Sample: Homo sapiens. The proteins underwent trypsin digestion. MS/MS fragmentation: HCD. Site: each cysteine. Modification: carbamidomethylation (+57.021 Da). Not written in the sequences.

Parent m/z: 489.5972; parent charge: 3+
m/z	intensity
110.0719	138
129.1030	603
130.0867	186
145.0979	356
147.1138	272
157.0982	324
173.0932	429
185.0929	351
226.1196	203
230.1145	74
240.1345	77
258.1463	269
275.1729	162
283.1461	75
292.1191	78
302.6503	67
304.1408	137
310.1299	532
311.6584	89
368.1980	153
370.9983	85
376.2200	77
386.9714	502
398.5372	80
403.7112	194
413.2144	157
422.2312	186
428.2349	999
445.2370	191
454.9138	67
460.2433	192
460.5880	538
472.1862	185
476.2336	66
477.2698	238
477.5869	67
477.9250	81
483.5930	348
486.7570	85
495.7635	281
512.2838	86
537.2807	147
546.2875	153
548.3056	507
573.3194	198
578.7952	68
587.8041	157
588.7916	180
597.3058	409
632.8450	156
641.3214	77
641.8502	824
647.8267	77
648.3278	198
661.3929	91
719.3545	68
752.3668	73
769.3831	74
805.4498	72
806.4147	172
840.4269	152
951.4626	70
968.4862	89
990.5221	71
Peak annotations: 147.1138 is y1 +K; 275.1729 is y2 +Q; 376.2200 is y3 +T; 477.2698 is y4 +T; 548.3056 is y5 +A; 661.3929 is y6 +L; 805.4498 is y8 +GS; 573.3194 is y11^2 +RSP; 641.8502 is y12^2 +H; 428.2349 is y12^3; 460.5880 is y13^3 +P; 185.0929 is b2 +SP; 283.1461 is b5^2 +HRS; 719.3545 is b7 +PG; 460.2433 is b9^2 +SL; 990.5221 is b10 +A; 495.7635 is b10^2; 546.2875 is b11^2 +T; 129.1030 is y1-18; 130.0867 is y1-17; 258.1463 is y2-17; 632.8450 is y12-18^2; 304.1408 is b3-18; 486.7570 is b10-18^2; 537.2807 is b11-18^2; 587.8041 is b12-18^2; 157.0982 is a2; 483.5930 is precursor-18^3; 145.0979 is int(AT-28); 173.0932 is int(AT); 230.1145 is int(TQ); 110.0719 is imm. H
Assignment: SPHRSPGSLATTQK - high
PTMs: none | Precursor mass error: +4.1 ppm | From protein: IQ domain-containing protein C (IQCC, Q4KMZ1) | Protein positions: 253-266 | Neutral mass: 1465.770 Da